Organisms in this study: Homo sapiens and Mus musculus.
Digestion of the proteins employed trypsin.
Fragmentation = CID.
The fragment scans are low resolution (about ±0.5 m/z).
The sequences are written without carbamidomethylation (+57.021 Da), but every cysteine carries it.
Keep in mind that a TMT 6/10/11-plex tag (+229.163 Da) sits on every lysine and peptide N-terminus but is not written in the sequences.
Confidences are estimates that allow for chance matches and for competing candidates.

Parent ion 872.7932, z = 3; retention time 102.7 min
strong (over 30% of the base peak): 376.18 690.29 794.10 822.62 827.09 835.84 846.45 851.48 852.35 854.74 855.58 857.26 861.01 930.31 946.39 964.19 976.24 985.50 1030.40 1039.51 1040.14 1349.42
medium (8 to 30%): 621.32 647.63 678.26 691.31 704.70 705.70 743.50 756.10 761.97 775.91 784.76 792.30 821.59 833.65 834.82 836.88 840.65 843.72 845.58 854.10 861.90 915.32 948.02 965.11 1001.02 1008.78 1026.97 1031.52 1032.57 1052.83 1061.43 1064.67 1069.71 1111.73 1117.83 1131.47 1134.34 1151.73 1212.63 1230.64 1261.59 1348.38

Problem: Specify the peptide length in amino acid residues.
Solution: 20 amino acid residues.

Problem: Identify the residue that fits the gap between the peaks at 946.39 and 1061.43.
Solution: A gap of 115.04 fits aspartate (D), residue mass 115.03.

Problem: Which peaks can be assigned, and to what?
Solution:
376.18: y(1)+
946.39: y(7)+
1061.43: y(8)+
1261.59: y(10)+
743.50: y(12)++
794.10: y(13)++
851.48: y(14)++
964.19: y(16)++
690.29: b(4)+
1030.40: b(7)+
1131.47: b(8)+
678.26: b(10)++
835.84: b(13)++
985.50: b(16)++
1064.67: b(18)++
784.76: y(13)-H2O++
704.70: b(11)-H2O++
915.32: y(15)++ or b(6)+
691.31: b(4)+ isotope
1031.52: b(7)+ isotope

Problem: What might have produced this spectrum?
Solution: SIFIPQDTHSAEDGNQGTIK - firm

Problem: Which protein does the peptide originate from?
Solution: Mitogen-activated protein kinase kinase kinase kinase 3 (Map4k3, Q99JP0, Mus musculus), residues 441 to 460.

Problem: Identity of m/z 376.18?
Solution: The peak at m/z 376.18 is assigned to y(1)+, which represents the last residue (K), charge 1+.

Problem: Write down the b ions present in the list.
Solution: b4, b7, b8, b10, b13, b16 and b18.

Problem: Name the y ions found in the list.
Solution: y1, y7, y8, y10, y12, y13, y14 and y16.